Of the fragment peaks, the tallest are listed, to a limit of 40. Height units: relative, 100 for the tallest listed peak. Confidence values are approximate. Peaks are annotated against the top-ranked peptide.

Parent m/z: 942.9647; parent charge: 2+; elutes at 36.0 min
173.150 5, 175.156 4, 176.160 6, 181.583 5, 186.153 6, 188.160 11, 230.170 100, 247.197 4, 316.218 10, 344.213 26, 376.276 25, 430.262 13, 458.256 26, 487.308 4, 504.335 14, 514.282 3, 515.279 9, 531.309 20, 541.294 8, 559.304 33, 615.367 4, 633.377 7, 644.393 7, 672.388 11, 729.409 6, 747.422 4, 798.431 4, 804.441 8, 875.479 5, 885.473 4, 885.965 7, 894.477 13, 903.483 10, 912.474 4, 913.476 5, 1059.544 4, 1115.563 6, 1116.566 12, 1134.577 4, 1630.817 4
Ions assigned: 376.276 is y1 +K[TMT6plex]; 504.335 is y2 +Q; 633.377 is y3 +E; 747.422 is y4 +N; 804.441 is y5 +G; 875.479 is y6 +A; 344.213 is b1 +[TMT6plex]-N; 458.256 is b2 +N; 559.304 is b3 +T; 672.388 is b4 +I; 729.409 is b5 +G; 487.308 is y2-NH3; 615.367 is y3-H2O; 1115.563 is y9-H3PO4; 541.294 is b3-H2O; 798.431 is b6-H3PO4; 912.474 is b7-H3PO4; 316.218 is a1; 430.262 is a2; 531.309 is a3; 644.393 is a4; 230.170 is cleaved tag
Ranking: {"[TMT6plex]-NNTIGS[Phospho]NAGNEQK[TMT6plex]": 0.99}
PTMs: a TMT 6/10/11-plex tag on the N-terminus, phosphorylation on S6 and a TMT 6/10/11-plex tag on K13; Formula: C68[13C]8H128N21[15N]2O30P; Theoretical neutral mass: 1883.9144 Da; Error: +0.2 ppm; Intensity explained: 75%; Bond coverage: 11 of 12; Source protein: Nucleoporin NUP138, putative (PF3D7_0903500, Q8I3B3); Location: 959-971; Protein's organism: Plasmodium falciparum; Residues whose order the peaks leave open: S6-N7

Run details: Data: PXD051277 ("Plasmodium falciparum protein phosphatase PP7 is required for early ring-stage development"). The sample was sourced from Plasmodium falciparum 3D7. Conditions of this sample: strain: 3D7 DiCre PP7-HA:loxP; material: schizonts (saponin-lysed parasite pellet); medium: RPMI 1640 with Albumax II in human erythrocytes; extract: SMOAC phosphopeptide enrichment, basic reversed-phase fractionation; tmt channels: vehicle (DMSO) vs rapamycin-induced PP7 disruption, 5 each; fraction: fraction 4. Digestion enzyme: trypsin. MS instrument: Orbitrap Eclipse | fragmentation: HCD.